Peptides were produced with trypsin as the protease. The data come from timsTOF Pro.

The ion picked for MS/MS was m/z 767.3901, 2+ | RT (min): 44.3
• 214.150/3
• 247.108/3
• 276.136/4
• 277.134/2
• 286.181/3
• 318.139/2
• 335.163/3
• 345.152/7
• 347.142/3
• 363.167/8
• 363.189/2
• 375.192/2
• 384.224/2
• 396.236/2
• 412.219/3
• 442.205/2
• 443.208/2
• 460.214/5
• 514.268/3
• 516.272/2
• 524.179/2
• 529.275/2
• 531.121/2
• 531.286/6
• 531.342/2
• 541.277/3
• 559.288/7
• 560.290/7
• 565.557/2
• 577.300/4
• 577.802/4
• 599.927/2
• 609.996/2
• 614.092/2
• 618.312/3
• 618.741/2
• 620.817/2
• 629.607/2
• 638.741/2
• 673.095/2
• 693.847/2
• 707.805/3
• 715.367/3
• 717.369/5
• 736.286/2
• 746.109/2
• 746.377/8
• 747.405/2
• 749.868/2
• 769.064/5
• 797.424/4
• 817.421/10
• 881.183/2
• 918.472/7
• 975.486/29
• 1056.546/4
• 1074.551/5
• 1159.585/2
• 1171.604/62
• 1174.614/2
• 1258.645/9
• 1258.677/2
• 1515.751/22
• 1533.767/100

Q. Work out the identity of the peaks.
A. 1533.77 is precursor | 1171.60 is y(12) | 975.49 is y(10) | 817.42 is y(8) | 1258.65 is y(13) | 746.38 is y(7) | 363.17 is b(4) | 345.15 is b(4)-H2O | 918.47 is y(9) | 559.29 is b(6) | 531.29 is y(5) | 717.37 is b(8) | 460.21 is b(5) | 1074.55 is y(11) | 577.80 is y(12)-NH3(2+) | 1056.55 is y(11)-H2O | 577.30 is y(12)-H2O(2+) | 276.14 is b(3) | 618.31 is y(6) | 541.28 is b(6)-H2O | 514.27 is y(5)-NH3 | 529.28 is y(11)-NH3(2+) | 693.85 is y(15)(2+) | 1159.59 is b(12) | 375.19 is y(4) | 442.21 is b(5)-H2O | 620.82 is y(13)-H2O(2+)

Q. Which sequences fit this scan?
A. FGASPVGTAQSRPTAS
Reliability: 0.99

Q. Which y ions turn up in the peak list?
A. y4, y5, y6, y7, y8, y9, y10, y11, y12, y13 and y15.

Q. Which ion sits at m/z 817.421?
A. You are looking at y(8) at m/z 817.421, which corresponds to the last 8 residues (AQSRPTAS), charge 1+.